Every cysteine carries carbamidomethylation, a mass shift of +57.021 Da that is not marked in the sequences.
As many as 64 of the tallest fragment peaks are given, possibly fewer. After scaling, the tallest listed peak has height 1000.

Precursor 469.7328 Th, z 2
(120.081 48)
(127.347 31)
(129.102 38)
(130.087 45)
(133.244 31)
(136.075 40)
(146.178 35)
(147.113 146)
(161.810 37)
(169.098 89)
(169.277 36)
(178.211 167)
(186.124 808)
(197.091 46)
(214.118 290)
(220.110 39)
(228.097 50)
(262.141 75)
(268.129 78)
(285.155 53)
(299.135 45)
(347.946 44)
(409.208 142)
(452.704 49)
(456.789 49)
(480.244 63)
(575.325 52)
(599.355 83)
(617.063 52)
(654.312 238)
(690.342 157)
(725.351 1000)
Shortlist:
#1 NVASSAFDK | firm, 99%
Modifications: none
Molecular formula: C40H63N11O15
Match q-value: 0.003
Precursor neutral mass: 937.451 Da
Interpreted peaks: imm. F 120.08, y1-H2O 129.10, y1-NH3 130.09, y1 147.11, a2 186.12, b2-NH3 197.09, b2 214.12, y2 262.14, b3-NH3 268.13, b3 285.16, y3 409.21, y4 480.24, y6 654.31, y7 725.35

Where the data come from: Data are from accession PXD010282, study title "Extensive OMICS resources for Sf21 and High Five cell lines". The study covers Spodoptera frugiperda and Trichoplusia ni. Conditions of this sample: strain: High Five; material: cells; extract: tryptic peptides, high pH reversed-phase prefractionated; method: MaxQuant Andromeda peak list, HCD FTMS. Protein cleavage by trypsin. Charge deconvolution was applied to those fragments whose charge was readable.